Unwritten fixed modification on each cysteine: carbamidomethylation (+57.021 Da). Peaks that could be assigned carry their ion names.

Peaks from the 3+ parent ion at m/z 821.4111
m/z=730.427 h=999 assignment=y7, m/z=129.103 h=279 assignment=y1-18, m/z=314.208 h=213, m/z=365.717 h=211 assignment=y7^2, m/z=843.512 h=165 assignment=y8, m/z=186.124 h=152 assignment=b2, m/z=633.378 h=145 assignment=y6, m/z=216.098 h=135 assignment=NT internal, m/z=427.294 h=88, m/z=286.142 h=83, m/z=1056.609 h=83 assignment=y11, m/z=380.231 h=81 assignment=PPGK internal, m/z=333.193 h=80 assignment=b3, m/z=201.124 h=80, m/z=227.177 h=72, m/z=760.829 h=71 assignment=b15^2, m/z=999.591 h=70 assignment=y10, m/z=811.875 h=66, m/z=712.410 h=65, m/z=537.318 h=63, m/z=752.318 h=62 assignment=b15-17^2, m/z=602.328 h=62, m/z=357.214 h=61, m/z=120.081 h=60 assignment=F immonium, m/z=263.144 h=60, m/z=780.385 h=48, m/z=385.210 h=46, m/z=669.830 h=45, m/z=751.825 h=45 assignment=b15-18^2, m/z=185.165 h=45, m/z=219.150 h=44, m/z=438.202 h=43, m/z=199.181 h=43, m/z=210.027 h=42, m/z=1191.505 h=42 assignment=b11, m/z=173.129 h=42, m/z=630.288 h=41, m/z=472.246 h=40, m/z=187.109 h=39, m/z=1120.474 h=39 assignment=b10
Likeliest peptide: GKFVDDDVDEANTGGVIPPGKGFK
Probability: 90%
Mods: none
Intensity explained: 65%
Source protein: Uncharacterized protein (AXG93_424s1050, A0A176WDR9)
Location: 168-191
Species: Marchantia polymorpha
Observed mass: 2461.211 Da

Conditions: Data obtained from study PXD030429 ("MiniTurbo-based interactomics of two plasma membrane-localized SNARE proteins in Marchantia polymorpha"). Material from Marchantia polymorpha was analysed. The enzyme used for digestion was trypsin. Fragmentation by HCD; spectra measured on Q Exactive.